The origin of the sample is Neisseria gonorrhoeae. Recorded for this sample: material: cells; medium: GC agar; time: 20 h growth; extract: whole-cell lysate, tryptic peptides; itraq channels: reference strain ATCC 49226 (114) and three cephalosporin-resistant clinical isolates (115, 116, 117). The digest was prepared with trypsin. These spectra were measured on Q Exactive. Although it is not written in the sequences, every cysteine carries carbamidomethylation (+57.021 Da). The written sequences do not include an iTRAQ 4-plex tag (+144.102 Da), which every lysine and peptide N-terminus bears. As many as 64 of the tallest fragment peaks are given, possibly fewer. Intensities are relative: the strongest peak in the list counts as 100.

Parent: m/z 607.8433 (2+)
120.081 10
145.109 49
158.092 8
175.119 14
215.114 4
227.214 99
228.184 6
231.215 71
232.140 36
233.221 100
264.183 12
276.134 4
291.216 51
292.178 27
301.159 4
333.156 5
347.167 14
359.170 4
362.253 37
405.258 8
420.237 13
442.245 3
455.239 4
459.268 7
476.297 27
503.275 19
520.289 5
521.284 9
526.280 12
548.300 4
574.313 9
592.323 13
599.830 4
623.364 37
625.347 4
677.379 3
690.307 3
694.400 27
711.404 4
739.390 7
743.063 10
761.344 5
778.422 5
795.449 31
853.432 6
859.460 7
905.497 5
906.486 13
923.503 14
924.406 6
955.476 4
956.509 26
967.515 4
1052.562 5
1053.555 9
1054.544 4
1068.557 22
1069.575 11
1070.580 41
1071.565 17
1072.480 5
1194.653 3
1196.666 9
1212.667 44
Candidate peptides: {"FQTAFNAK": "confident, 99%"}
Modified residues: only the fixed ones
Monoisotopic mass: 1213.6699 Da
Precursor mass error: +1.8 ppm
Share of listed intensity explained: 40%
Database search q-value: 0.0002
Fragment matches: imm F 120.081 | cleaved tag 145.109 | a1+ 264.183 | y1+ 291.216 | b1+ 292.178 | internal-AFN 333.156 | y2+ 362.253 | b2+ 420.237 | y3-NH3+ 459.268 | y3+ 476.297 | b3-H2O+ 503.275 | b3+ 521.284 | b4-H2O+ 574.313 | b4+ 592.323 | y4+ 623.364 | y5-NH3+ 677.379 | y5+ 694.400 | b5+ 739.390 | y6-NH3+ 778.422 | y6+ 795.449 | b6+ 853.432 | y7-H2O+ 905.497 | y7-NH3+ 906.486 | y7+ 923.503